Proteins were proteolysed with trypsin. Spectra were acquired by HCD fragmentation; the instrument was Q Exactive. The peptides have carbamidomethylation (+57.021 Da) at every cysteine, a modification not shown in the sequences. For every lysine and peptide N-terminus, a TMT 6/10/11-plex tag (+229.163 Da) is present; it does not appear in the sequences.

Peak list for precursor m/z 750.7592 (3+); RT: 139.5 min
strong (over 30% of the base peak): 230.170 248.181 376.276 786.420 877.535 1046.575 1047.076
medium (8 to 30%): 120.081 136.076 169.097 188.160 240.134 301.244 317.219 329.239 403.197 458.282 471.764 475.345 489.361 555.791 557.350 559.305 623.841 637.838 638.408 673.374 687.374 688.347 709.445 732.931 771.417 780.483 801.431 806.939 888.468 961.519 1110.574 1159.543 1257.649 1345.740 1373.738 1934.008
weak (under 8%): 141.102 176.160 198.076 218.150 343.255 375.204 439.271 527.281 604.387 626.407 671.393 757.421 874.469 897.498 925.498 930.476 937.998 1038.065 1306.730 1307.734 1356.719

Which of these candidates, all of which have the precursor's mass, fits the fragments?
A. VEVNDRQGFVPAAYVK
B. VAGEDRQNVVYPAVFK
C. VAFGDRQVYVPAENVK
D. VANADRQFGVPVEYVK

A, VEVNDRQGFVPAAYVK.

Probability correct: 0.99
Ion assignments:
120.081,F immonium
136.076,Y immonium
141.102,PA-CO internal
169.097,PA internal
230.170,intact tag
240.134,PAA internal
301.244,a1
329.239,b1
376.276,y1
403.197,PAAY internal
439.271,y6++
458.282,b2
471.764,b6++
475.345,y2
527.281,b7-NH3++
555.791,b8-NH3++
557.350,b3
637.838,b9++
638.408,y3
671.393,b4
687.374,b10++
709.445,y4
732.931,y11++
771.417,b12++
780.483,y5
786.420,b5
806.939,b13++
877.535,y6
888.468,b14++
925.498,b6-NH3
937.998,b15++
961.519,y15++
1110.574,b8-NH3
1257.649,b9-NH3
1345.740,a10
1356.719,b10-NH3
1373.738,b10